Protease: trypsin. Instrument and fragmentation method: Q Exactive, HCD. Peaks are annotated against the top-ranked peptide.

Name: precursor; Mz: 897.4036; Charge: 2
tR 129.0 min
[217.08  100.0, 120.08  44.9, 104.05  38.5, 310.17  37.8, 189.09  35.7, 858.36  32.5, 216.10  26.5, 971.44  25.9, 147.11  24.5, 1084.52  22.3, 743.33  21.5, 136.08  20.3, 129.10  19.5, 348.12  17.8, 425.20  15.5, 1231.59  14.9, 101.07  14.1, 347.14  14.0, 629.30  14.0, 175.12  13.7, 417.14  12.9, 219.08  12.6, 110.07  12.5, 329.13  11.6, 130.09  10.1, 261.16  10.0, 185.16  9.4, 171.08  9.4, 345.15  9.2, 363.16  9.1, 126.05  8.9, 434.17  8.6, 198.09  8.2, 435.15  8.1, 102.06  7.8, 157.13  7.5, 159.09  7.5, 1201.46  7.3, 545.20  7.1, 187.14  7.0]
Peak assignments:
147.11: y1 +K
310.17: y2 +Y
425.20: y3 +D
629.30: y5 +GF
743.33: y6 +N
858.36: y7 +D
971.44: y8 +I
1084.52: y9 +L
1231.59: y10 +F
217.08: b2 +SE
348.12: b3 +M
435.15: b4 +S
129.10: y1-H2O
130.09: y1-NH3
417.14: b4-H2O
545.20: b5-H2O
189.09: a2
198.09: int SQ-H2O
216.10: int SQ
219.08: int MS
261.16: int FL
329.13: int MSQ-H2O
345.15: int SQF-H2O
347.14: int MSQ
363.16: int SQF
434.17: int DNGF
101.07: imm. Q
102.06: imm. E
104.05: imm. M
120.08: imm. F
136.08: imm. Y
Sequence: SEMSQFLIDNGFDYK (confidence 90%); AEM[+15.9949]SQFLIDNGFDYK (confidence 10%)
Different peptides fit this precursor.
Precursor error: -2.9 ppm
Share of listed intensity explained: 89%
Cleavages seen: 12 of 14
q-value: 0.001
Residues whose order the peaks leave open: S1-E2, G11-F12